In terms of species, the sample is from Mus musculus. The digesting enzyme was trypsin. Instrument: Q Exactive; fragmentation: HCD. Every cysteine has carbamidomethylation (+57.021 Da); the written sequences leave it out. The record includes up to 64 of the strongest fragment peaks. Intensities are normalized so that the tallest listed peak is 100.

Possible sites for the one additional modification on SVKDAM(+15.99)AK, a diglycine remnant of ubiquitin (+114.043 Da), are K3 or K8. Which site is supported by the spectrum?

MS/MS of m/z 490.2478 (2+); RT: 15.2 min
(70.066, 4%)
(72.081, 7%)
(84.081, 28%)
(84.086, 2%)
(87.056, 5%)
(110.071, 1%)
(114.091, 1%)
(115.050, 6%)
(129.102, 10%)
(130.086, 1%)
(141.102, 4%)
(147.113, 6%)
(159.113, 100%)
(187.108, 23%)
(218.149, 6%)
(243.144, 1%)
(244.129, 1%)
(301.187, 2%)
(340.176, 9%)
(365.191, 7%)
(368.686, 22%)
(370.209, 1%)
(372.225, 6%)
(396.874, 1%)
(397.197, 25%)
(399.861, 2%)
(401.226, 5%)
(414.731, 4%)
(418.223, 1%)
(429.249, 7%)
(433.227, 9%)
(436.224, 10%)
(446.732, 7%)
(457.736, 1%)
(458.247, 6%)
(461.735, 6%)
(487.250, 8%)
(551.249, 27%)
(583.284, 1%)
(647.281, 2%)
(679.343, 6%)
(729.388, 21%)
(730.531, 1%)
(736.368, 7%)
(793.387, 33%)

Localized to K3: SVK(+114.04)DAM(+15.99)AK. For b3 at 429.249, y4 at 436.224 and y5 at 551.249, K3 gives a match and placement on K8 gives none.

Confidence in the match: 99%
Matched peaks:
* 72.081 = imm. V
* 84.081 = imm. K-NH3
* 129.102 = y1-H2O
* 130.086 = y1-NH3
* 147.113 = y1
* 159.113 = a2
* 187.108 = b2
* 218.149 = y2
* 301.187 = y3-CH4SO
* 372.225 = y4-CH4SO
* 397.197 = y6^2
* 414.731 = y7-CH4SO^2
* 429.249 = b3
* 436.224 = y4
* 446.732 = y7^2
* 458.247 = precursor-CH4SO^2
* 487.250 = y5-CH4SO
* 551.249 = y5
* 729.388 = y6-CH4SO
* 793.387 = y6